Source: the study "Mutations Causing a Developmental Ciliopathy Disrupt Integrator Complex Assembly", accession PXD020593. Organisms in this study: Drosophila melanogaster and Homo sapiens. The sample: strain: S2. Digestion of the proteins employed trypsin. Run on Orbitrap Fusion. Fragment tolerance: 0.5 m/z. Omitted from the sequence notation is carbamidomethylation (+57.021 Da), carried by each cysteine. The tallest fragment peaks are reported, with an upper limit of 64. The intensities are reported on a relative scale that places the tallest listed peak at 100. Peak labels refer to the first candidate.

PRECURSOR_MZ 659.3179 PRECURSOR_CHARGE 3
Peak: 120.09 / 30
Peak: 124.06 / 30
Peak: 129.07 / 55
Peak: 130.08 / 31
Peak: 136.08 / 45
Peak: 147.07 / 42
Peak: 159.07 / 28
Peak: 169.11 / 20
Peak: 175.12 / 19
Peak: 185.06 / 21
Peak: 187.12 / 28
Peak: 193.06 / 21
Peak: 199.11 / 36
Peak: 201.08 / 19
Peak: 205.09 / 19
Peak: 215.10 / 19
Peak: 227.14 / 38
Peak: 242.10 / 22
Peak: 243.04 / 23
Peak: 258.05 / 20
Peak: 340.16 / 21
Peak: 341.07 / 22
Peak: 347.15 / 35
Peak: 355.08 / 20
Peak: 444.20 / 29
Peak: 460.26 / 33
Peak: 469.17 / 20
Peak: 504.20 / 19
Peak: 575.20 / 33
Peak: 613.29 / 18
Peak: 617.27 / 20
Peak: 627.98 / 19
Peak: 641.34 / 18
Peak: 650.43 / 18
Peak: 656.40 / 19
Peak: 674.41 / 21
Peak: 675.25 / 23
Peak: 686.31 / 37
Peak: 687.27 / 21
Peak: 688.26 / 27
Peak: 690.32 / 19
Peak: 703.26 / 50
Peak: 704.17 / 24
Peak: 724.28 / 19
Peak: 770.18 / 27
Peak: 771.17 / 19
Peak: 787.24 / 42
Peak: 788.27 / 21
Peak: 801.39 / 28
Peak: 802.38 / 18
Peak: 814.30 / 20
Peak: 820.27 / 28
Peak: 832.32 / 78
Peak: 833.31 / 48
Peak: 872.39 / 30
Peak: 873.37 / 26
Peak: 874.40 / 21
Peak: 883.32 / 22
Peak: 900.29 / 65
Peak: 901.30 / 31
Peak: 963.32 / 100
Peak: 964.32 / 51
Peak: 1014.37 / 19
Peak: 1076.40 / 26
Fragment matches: 129.07 y1-H2O; 147.07 y1; 205.09 b2; 258.05 y2-H2O; 347.15 y3; 460.26 y4; 575.20 y5; 703.26 y6; 704.17 y6 M+1; 770.18 b7-NH3; 787.24 b7; 788.27 b7 M+1; 814.30 y7-H2O; 832.32 y7; 833.31 y7 M+1; 900.29 b8; 901.30 b8 M+1; 963.32 y8; 964.32 y8 M+1; 1076.40 y9
Likeliest peptide: GM(ox)NPELELLMEQDLAEK (confident)
Molecular formula: C83H138N20O31S2; Precursor mass error: +2.0 ppm; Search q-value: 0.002; Protein: GEO07784p1 (Mpp6, Q95PE4); Position in protein: 75-91; Taxon: Drosophila melanogaster; Observed mass: 1974.932 Da